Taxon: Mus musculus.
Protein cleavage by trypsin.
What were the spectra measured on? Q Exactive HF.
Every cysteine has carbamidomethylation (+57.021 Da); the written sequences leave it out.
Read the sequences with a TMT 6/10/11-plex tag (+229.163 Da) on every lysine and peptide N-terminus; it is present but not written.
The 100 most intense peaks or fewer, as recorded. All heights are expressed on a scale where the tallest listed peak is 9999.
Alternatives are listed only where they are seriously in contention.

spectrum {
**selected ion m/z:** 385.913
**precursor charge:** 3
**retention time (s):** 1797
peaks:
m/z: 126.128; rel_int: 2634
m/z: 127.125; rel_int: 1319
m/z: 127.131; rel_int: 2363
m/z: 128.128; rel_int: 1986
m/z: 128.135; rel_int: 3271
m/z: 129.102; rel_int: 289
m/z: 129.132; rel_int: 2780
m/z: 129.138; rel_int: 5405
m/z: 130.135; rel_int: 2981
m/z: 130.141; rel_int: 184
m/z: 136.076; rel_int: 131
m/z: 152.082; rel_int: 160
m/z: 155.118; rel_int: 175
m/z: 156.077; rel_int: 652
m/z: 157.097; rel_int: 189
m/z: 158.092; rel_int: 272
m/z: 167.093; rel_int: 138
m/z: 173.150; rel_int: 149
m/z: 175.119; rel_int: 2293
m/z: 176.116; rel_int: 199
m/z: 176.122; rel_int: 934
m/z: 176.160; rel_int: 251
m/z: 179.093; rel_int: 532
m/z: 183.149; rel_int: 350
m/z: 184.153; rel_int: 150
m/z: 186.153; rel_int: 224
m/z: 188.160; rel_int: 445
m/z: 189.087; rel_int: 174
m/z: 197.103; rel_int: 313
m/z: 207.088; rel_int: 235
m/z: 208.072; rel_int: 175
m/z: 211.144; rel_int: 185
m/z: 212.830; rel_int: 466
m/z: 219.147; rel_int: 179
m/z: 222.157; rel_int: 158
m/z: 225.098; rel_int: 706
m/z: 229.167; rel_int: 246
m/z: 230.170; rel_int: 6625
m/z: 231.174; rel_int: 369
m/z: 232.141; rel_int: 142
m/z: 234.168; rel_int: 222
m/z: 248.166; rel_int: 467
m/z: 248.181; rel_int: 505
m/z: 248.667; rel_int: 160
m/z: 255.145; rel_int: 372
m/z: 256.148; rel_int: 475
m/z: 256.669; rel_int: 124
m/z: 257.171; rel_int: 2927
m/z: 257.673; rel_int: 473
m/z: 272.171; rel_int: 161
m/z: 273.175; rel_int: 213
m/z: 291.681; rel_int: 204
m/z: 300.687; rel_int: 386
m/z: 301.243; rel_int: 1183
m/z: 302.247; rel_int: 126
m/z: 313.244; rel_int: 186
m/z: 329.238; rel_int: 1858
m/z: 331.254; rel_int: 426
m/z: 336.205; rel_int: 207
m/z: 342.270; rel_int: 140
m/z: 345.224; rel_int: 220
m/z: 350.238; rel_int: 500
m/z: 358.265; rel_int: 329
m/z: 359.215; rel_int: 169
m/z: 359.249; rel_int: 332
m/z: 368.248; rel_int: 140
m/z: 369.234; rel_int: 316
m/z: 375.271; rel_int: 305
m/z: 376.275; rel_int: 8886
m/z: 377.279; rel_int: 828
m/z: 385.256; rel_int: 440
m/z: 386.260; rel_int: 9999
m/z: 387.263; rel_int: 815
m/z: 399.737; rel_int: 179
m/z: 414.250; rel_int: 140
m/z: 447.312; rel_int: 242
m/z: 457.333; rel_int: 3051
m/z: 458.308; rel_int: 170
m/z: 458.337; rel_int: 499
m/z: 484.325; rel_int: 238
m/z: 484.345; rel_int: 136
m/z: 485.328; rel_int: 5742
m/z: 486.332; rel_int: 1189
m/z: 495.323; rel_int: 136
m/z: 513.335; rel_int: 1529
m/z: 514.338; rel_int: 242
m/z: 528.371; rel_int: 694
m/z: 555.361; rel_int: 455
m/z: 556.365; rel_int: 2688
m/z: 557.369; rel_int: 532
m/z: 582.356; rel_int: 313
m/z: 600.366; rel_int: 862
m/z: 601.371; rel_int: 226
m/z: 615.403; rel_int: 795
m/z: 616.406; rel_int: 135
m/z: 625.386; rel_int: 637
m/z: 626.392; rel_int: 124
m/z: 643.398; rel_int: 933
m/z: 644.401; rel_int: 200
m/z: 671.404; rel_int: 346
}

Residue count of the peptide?
Number of residues: 7.

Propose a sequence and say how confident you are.
VGVASHK (prob. 99%)

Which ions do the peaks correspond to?
376.275 [y1], 513.335 [y2], 257.171 [y2++], 600.366 [y3], 300.687 [y3++], 671.404 [y4], 336.205 [y4++], 414.250 [y6++], 329.238 [b1], 485.328 [b3], 556.365 [b4], 643.398 [b5], 359.249 [y1-NH3], 495.323 [y2-H2O], 582.356 [y3-H2O], 291.681 [y3-H2O++], 368.248 [b2-H2O], 625.386 [b5-H2O], 301.243 [a1], 358.265 [a2], 457.333 [a3], 528.371 [a4], 615.403 [a5], 129.102 [internal GV-CO], 157.097 [internal GV], 197.103 [internal SH-CO], 207.088 [internal SH-H2O], 225.098 [internal SH], 230.170 [intact tag], 126.128 [reporter ion], 127.125 [reporter ion], 127.131 [reporter ion], 128.128 [reporter ion], 128.135 [reporter ion], 129.132 [reporter ion], 129.138 [reporter ion], 130.135 [reporter ion], 130.141 [reporter ion], 231.174 [intact tag isotope], 257.673 [y2++ isotope], 302.247 [a1 isotope], 377.279 [y1 isotope], 458.337 [a3 isotope], 486.332 [b3 isotope], 514.338 [y2 isotope], 557.369 [b4 isotope], 601.371 [y3 isotope], 616.406 [a5 isotope], 626.392 [b5-H2O isotope], 644.401 [b5 isotope]